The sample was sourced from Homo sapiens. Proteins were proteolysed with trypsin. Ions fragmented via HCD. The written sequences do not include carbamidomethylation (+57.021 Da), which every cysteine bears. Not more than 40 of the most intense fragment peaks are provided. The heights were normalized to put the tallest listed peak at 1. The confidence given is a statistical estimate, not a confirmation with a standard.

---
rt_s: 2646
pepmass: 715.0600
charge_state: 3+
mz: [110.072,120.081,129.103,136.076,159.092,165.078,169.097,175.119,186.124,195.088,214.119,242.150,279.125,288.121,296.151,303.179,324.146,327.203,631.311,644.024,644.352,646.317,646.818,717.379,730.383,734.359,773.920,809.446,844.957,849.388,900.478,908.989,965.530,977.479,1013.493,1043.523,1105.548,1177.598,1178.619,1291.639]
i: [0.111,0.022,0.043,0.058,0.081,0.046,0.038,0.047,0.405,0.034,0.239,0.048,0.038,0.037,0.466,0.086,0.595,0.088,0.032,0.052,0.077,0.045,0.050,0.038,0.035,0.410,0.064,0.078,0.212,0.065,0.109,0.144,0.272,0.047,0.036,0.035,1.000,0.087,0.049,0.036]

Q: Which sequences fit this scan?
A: NVLQAAIQKSLKDPSNNFR
Certainty: 99%

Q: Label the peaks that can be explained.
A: 734.359 = y6 | 186.124 = a2 | 965.530 = y17(2+) | 214.119 = b2 | 844.957 = y15(2+) | 908.989 = y16(2+) | 900.478 = y16-NH3(2+) | 327.203 = b3 | 1177.598 = y10 | 809.446 = y14(2+) | 849.388 = y7 | 773.920 = y13(2+) | 644.024 = y17(3+) | 242.150 = LQ internal | 175.119 = y1 | 977.479 = y8 | 717.379 = y12(2+) | 120.081 = Imm-F